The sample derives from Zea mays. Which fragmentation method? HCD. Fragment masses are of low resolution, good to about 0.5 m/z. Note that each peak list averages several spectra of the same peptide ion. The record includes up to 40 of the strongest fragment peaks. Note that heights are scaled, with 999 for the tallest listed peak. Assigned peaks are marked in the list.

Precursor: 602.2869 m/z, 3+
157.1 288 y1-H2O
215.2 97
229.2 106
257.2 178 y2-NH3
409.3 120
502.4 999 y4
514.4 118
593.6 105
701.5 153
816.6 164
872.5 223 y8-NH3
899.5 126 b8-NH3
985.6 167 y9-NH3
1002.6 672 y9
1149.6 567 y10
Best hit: NSETSHFLDSNAVEVR [90%]
Mods: none; Formula: C75H117N23O29; Calculated monoisotopic mass: 1803.8388 Da; Intensity explained: 79%